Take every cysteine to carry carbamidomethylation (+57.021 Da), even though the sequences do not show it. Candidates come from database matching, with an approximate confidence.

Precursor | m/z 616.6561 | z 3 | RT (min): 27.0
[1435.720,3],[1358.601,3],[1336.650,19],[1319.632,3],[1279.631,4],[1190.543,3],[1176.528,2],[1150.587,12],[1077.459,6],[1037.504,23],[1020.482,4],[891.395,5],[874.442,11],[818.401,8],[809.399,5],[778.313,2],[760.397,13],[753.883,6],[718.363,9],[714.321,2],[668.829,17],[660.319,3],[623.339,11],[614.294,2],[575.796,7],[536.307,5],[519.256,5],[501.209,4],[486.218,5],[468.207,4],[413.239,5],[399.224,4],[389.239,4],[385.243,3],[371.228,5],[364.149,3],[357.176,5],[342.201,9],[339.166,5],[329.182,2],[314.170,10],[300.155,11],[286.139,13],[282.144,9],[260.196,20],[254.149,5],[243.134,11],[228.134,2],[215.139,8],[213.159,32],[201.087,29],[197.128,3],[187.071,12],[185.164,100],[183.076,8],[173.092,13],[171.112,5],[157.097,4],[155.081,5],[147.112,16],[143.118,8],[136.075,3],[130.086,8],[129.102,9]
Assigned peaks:
m/z 185.164: a2
m/z 213.159: b2
m/z 201.087: internal-EA
m/z 1037.504: y8
m/z 260.196: y2
m/z 1336.650: y11
m/z 668.829: y11++
m/z 147.112: y1
m/z 760.397: y6
m/z 173.092: internal-EA-CO
m/z 286.139: internal-VGE
m/z 1150.587: y9
m/z 187.071: internal-GE
m/z 243.134: internal-IE
m/z 874.442: y7
m/z 300.155: internal-EAV
m/z 623.339: y5
m/z 314.170: internal-IEA
m/z 718.363: y12++
m/z 342.201: b3
m/z 282.144: internal-EAV-H2O
m/z 129.102: y1-H2O
m/z 215.139: internal-IE-CO
m/z 143.118: internal-AV-CO
m/z 183.076: internal-EA-H2O
m/z 130.086: y1-NH3
m/z 818.401: y14++
m/z 575.796: y9++
m/z 753.883: y13++
m/z 809.399: y14-H2O++
m/z 519.256: y8++
m/z 171.112: internal-AV
m/z 536.307: y4
m/z 357.176: internal-EAVG
m/z 413.239: b4
m/z 371.228: y3-H2O
m/z 157.097: internal-VG
m/z 501.209: internal-HSFE
m/z 1020.482: y8-NH3
m/z 399.224: internal-VGEI
m/z 389.239: y3
m/z 1279.631: y10
m/z 136.075: imm Y
m/z 660.319: y11-NH3++
m/z 364.149: internal-SFE
m/z 1435.720: y12
m/z 385.243: a4
m/z 1319.632: y11-NH3
m/z 228.134: internal-AVG
Proposed sequence: VIEAVGEIYNHSFELK
How sure: 99%
PTMs: none
Elemental formula: C85H130N20O26
Backbone bonds with an ion: 14 of 15
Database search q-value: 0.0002
Protein: 3-isopropylmalate dehydrogenase (leuB, A3DHI2)
Protein's organism: Acetivibrio thermocellus

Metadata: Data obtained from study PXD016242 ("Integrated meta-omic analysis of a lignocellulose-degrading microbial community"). A cellulose-degrading, methane-producing microbial consortium (SEM1b) enriched from a biogas reactor was grown on spruce cellulose and sampled over its life cycle at eight time points in triplicate flasks. Metaproteomics, with metatranscriptomics and metabolomics, was used to estimate absolute protein and RNA levels and protein-to-RNA ratios per population over time. Sample conditions: organism: SEM1b microbial consortium (Ruminiclostridium thermocellum, Coprothermobacter proteolyticus, Methanothermobacter thermautotrophicus and others); material: cells from culture; medium: spruce cellulose medium; time: 18 h. The protein sample was treated with trypsin for digestion. Mass spectrometer: Q Exactive. Fragmentation method: HCD.